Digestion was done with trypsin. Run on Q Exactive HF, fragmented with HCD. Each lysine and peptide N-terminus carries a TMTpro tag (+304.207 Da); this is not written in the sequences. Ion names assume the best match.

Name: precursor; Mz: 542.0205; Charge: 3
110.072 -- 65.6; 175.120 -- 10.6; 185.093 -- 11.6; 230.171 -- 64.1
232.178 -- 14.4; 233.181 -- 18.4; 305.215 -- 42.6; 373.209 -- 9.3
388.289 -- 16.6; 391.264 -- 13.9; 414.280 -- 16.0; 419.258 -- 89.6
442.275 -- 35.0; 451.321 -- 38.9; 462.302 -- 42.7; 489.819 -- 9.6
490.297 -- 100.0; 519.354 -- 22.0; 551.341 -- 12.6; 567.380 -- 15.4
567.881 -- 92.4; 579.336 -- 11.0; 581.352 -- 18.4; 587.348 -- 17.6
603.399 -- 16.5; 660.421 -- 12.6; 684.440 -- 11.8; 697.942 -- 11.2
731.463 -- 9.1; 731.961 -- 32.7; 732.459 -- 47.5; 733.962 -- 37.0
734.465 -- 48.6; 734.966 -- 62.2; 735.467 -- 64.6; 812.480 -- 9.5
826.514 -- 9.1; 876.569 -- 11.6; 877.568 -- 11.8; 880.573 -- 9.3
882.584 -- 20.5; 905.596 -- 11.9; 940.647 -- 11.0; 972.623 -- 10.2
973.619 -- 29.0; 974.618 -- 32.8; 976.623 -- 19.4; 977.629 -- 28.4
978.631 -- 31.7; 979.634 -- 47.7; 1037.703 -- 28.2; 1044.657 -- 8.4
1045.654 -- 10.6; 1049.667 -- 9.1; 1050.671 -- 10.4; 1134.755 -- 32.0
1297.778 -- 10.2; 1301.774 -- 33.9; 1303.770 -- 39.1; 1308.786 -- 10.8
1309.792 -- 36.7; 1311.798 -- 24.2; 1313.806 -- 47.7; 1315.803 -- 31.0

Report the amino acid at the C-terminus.
Residue: lysine (K).

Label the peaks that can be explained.
y1	451.32
y3	940.65
y4	1037.70
y4 2+	519.35
y5	1134.76
y5 2+	567.88
y6 2+	603.40
b1	419.26
b2	490.30
b3	587.35
a1	391.26
a2	462.30
internal PPGK	684.44
tag ion	305.22

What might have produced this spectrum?
NAPPGKK (99%)

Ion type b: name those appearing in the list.
b1, b2 and b3.

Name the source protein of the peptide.
Type 1 phosphatidylinositol 4,5-bisphosphate 4-phosphatase (Pip4p1, Q3TWL2), residues 122 to 128.

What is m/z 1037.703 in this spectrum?
m/z 1037.703 is labelled y4, which refers to the last 4 residues (PGKK), charge 1+.

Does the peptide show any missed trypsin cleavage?
The chain stayed uncut after K6, which makes 1.